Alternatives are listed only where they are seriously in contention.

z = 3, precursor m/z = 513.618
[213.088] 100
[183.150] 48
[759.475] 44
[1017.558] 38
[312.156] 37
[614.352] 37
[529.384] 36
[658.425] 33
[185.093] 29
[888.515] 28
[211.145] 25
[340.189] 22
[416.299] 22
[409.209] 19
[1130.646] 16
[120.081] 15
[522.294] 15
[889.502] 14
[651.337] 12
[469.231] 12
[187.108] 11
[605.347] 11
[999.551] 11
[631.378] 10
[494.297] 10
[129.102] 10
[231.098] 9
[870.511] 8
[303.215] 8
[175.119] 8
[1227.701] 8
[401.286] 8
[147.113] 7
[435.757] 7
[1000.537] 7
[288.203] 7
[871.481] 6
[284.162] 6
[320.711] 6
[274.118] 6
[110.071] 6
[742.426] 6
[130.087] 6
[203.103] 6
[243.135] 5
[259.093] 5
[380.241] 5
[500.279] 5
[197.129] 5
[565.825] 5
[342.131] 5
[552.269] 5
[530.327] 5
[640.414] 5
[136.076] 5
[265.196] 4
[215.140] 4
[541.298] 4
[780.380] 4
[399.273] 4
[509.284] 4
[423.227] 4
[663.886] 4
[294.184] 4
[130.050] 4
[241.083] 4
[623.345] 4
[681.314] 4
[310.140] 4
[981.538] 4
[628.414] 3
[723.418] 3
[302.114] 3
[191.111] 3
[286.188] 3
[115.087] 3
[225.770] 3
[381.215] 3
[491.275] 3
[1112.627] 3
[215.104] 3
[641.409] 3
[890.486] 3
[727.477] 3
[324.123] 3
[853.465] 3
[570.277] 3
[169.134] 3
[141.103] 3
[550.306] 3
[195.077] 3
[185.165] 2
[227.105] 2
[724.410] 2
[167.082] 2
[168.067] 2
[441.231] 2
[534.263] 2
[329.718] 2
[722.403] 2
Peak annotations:
m/z 147.113: y(1)
m/z 303.215: y(2)
m/z 416.299: y(3)
m/z 529.384: y(4)
m/z 265.196: y(4)++
m/z 658.425: y(5)
m/z 329.718: y(5)++
m/z 759.475: y(6)
m/z 380.241: y(6)++
m/z 888.515: y(7)
m/z 1017.558: y(8)
m/z 509.284: y(8)++
m/z 1130.646: y(9)
m/z 565.825: y(9)++
m/z 1227.701: y(10)
m/z 614.352: y(10)++
m/z 663.886: y(11)++
m/z 213.088: b(2)
m/z 312.156: b(3)
m/z 409.209: b(4)
m/z 522.294: b(5)
m/z 651.337: b(6)
m/z 780.380: b(7)
m/z 129.102: y(1)-H2O
m/z 130.087: y(1)-NH3
m/z 286.188: y(2)-NH3
m/z 399.273: y(3)-NH3
m/z 640.414: y(5)-H2O
m/z 320.711: y(5)-H2O++
m/z 870.511: y(7)-H2O
m/z 435.757: y(7)-H2O++
m/z 999.551: y(8)-H2O
m/z 1000.537: y(8)-NH3
m/z 500.279: y(8)-H2O++
m/z 1112.627: y(9)-H2O
m/z 605.347: y(10)-H2O++
m/z 195.077: b(2)-H2O
m/z 185.093: a(2)
m/z 284.162: a(3)
m/z 381.215: a(4)
m/z 494.297: a(5)
m/z 623.345: a(6)
m/z 169.134: VP-CO internal
m/z 183.150: PL-CO internal
m/z 187.108: DV-CO internal
m/z 197.129: VP internal
m/z 203.103: ET-CO internal
m/z 211.145: PL internal
m/z 215.104: DV internal
m/z 215.140: LE-CO internal
m/z 231.098: ET internal
m/z 241.083: EE-H2O internal
m/z 243.135: LE internal
m/z 259.093: EE internal
m/z 340.189: PLE internal
m/z 469.231: PLEE internal
m/z 570.277: PLEET internal
Suggested sequence: PDVPLEETEILRK
Estimated probability: 99%
Modifications: none
Molecular formula: C68H115N17O23
Bond coverage: 11 of 12
Termini: one end was not made by the enzyme
Residues whose order the peaks leave open: P1-D2

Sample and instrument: Digest: trypsin. Fragmentation: HCD.